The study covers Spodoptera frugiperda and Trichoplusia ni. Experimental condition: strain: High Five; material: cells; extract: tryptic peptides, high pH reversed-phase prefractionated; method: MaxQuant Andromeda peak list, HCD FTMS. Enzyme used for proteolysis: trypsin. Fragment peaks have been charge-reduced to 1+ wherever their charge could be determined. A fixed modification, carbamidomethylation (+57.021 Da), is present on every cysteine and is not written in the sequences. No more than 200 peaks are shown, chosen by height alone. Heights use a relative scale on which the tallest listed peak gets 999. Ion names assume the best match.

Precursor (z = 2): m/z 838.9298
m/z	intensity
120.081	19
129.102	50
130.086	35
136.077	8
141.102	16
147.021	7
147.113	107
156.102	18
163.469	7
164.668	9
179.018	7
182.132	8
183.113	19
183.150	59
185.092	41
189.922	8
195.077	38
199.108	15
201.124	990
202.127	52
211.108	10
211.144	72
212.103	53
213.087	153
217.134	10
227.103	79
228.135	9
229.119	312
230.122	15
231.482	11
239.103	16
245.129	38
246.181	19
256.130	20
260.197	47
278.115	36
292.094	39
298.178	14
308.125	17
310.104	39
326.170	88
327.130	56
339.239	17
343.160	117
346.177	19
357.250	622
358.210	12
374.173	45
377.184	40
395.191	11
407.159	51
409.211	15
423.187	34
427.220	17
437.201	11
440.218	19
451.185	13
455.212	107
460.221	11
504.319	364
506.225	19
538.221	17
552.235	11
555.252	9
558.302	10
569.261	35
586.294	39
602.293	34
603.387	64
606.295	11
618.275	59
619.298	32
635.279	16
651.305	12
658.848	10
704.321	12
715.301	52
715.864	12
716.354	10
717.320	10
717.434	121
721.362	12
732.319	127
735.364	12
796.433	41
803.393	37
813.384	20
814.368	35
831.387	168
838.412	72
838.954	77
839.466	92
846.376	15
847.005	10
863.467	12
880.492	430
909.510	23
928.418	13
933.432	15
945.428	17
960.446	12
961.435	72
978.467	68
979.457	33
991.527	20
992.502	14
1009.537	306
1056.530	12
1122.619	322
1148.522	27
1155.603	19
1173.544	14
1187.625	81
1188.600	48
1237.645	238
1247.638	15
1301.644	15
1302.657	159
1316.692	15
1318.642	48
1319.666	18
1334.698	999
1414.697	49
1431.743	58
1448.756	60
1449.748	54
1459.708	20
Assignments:
- y1, 147.113
- y2, 260.197
- y3, 357.250
- y4, 504.319
- y5, 603.387
- y6, 717.434
- y7, 880.492
- y8, 1009.537
- y9, 1122.619
- y10, 1237.645
- y11, 1334.698
- y12, 1448.756
- b2, 229.119
- b3, 343.160
- b4, 440.218
- b10, 1173.544
- y1-H2O, 129.102
- y1-NH3, 130.086
- y3-H2O, 339.239
- y7-NH3, 863.467
- y8-H2O, 991.527
- y8-NH3, 992.502
- y11-H2O, 1316.692
- y11-H2O 2+, 658.848
- y12-H2O 2+, 715.864
- y12-NH3 2+, 716.354
- b2-H2O, 211.108
- b4-NH3, 423.187
- b5-NH3, 538.221
- b6-NH3, 651.305
- a2, 201.124
- internal PL-CO, 183.150
- internal PD-CO, 185.092
- internal PL, 211.144
- internal NP, 212.103
- internal PD, 213.087
- internal FP-CO, 217.134
- internal IN, 228.135
- internal FP, 245.129
- internal YN, 278.115
- internal PDL, 326.170
- internal NPD, 327.130
- internal FPL, 358.210
- internal YNV, 377.184
- internal EYN, 407.159
- internal PDLE, 455.212
- internal EYNV, 506.225
- internal PDLEY, 618.275
- internal PDLEYN, 732.319
- Imm-F, 120.081
- Imm-Y, 136.077
- a2 iso1, 202.127
- b2 iso1, 230.122
- y12 iso1, 1449.748
Proposed sequence: DINPDLEYNVFPLK (prob. 99%)
Chemical formula: C78H117N17O24; Calculated mass: 1675.8457 Da; Precursor mass error: -0.4 ppm; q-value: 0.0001; Protein: Bifunctional coenzyme A synthase (LOC113499988, A0A7E5W6Z1); Observed mass: 1675.845 Da; Order not fixed by the main ion series: D1-I2